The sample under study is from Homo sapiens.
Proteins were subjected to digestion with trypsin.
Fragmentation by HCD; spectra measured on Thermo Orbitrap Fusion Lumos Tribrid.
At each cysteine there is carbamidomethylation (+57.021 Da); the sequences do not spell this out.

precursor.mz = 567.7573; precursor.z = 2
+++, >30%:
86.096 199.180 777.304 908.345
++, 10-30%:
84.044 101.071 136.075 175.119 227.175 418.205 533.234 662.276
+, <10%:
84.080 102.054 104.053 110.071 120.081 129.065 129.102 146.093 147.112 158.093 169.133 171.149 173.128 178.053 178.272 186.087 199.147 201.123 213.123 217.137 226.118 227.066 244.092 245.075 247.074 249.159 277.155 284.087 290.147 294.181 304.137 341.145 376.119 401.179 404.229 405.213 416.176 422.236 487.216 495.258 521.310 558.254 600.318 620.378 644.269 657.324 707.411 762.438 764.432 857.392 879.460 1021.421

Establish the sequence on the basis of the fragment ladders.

Given a precursor m/z of 567.7573 and a charge of 2+, the neutral mass equals 1133.500 Da.

Series: y; read from: C-terminus; start: water plus a proton (19.018):
y1 175.119: +156.101 = R
y2 290.147: +115.028 = D
y3 418.205: +128.058 = Q
y4 533.234: +115.029 = D
y5 662.276: +129.042 = E
y6 777.304: +115.028 = D
y7 908.345: +131.041 = M
y8 1021.421: +113.076 = L/I
Interval from the last y ion to the full peptide (MH+): 113.09 = L/I

This spectrum was matched to LLMDEDQDR, which has a computed mass of 1133.502 Da. These steps cannot tell L from I.

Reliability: 99%
Ions assigned:
175.119,y1
290.147,y2
418.205,y3
533.234,y4
662.276,y5
777.304,y6
908.345,y7
1021.421,y8
227.175,b2
158.093,y1-NH3
401.179,y3-NH3
644.269,y5-H2O
199.180,a2
227.066,int(DE-H2O)
244.092,int(DQ)
245.075,int(DE)
247.074,int(MD)
376.119,int(MDE)
84.044,Imm-E-H2O
86.096,Imm-L/I
101.071,Imm-Q
102.054,Imm-E
104.053,Imm-M